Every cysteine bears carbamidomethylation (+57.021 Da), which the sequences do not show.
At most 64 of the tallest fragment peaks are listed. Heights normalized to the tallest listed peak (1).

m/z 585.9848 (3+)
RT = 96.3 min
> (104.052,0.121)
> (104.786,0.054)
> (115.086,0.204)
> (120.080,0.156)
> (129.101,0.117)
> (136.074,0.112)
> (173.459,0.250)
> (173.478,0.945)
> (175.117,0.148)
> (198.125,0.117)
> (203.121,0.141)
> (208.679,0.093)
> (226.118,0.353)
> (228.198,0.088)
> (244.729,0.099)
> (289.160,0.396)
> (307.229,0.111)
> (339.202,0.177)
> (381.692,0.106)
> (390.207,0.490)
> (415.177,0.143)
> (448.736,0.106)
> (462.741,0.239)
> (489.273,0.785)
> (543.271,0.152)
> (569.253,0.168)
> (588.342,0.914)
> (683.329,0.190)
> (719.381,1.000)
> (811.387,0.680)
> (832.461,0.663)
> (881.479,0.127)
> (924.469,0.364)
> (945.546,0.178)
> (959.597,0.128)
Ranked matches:
1. (+43.01)-KDEGIPQILMVVTGGR, uncertain
Explained peaks: imm M (104.052); y1 (175.117); internal-PQ (226.118); y3 (289.160); internal-IPQ (339.202); y4 (390.207); internal-DEGI (415.177); b8 2+ (462.741); y5 (489.273); b5-NH3 (569.253); y6 (588.342); b6 (683.329); y7 (719.381); b7 (811.387); y8 (832.461); b8 (924.469); y9 (945.546)

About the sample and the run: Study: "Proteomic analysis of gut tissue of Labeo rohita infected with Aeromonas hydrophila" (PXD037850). Sample organism: Labeo rohita. Sample conditions: material: intestine tissue; treatment: vehicle (PBS injection); time: 48 hours post infection. Enzyme: trypsin. The mass spectrometer used was Orbitrap Fusion, with HCD as the fragmentation method.